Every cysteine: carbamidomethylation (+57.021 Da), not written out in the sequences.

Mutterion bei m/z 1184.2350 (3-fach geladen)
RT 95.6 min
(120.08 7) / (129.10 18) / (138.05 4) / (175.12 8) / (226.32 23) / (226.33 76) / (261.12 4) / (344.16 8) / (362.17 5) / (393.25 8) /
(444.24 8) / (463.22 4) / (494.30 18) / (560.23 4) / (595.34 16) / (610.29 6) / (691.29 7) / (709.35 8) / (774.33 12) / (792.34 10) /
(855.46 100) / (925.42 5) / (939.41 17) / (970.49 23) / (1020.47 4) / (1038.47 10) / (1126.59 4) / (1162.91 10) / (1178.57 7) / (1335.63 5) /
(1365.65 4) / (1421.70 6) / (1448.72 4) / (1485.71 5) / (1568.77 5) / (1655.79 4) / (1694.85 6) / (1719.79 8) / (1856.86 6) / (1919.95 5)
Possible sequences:
  KLSDQCTGLQGFLVFHSFGGGTGSGFTSLLM[Oxidation]ER - 60%
Observed mass: 3549.683 Da
Assigned peaks: 175.12 (y1) | 1485.71 (y15) | 1719.79 (y17) | 1856.86 (y18) | 444.24 (b4) | 1335.63 (b12) | 1448.72 (b13) | 1694.85 (b15) | 1421.70 (y15-CH4SO) | 1568.77 (y16-CH4SO) | 1655.79 (y17-CH4SO) | 1162.91 (prec-CH4SO+++) | 1178.57 (prec-NH3+++) | 120.08 (imm F)

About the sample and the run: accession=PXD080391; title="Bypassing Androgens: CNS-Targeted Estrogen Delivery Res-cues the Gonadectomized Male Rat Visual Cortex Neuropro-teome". Biological source: Rattus norvegicus. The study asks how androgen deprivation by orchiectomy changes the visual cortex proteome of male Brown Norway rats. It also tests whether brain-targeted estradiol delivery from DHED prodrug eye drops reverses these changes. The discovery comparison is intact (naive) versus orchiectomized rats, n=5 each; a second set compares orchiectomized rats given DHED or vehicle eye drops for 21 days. Visual cortex homogenized in 8 M urea, reduced, alkylated, trypsin digested, C18 cleanup; nanoLC on PepMap Neo C18 with Orbitrap Exploris 480, positive mode, DDA (90 min gradient) and DIA (60 min, variable 8 m/z windows). Recorded for this sample: strain: Brown Norway; material: visual cortex; treatment: orchiectomy. The digesting enzyme was trypsin. The mass spectrometer was Orbitrap Exploris 480.